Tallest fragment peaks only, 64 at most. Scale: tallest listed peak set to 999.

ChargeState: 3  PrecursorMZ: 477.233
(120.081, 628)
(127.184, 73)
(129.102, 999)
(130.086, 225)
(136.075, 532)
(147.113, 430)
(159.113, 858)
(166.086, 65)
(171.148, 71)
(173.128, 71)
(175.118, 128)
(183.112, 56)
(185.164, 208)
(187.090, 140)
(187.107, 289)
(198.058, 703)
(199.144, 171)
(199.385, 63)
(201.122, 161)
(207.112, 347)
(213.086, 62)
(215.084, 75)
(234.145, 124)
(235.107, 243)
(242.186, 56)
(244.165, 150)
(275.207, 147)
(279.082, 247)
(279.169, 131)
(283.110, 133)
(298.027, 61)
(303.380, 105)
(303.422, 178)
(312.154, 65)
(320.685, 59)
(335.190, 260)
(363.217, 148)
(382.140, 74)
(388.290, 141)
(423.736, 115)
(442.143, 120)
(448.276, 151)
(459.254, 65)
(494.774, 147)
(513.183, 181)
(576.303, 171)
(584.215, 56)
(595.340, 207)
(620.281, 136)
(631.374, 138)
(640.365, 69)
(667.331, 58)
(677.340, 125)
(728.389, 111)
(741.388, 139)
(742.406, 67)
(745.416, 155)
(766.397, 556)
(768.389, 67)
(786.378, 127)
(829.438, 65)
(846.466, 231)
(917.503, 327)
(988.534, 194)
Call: M[Oxidation]MYAATNNELKK
Reliability: moderate
Close rivals: MM[Oxidation]YAATNNELKK [very weak]
Too few site-determining ions to place the modification firmly.
Fragment matches for the leading candidate: {"147.113": "y1", "275.207": "y2", "388.290": "y3", "631.374": "y5", "745.416": "y6", "846.466": "y7", "423.736": "y7++", "917.503": "y8", "459.254": "y8++", "988.534": "y9", "494.774": "y9++", "576.303": "y10++", "279.082": "b2", "442.143": "b3", "513.183": "b4", "584.215": "b5", "129.102": "y1-H2O", "130.086": "y1-NH3", "728.389": "y6-NH3", "829.438": "y7-NH3", "215.084": "b2-CH4SO", "136.075": "Y immonium"}

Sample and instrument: The digesting enzyme was trypsin. The peptide ions were fragmented by HCD.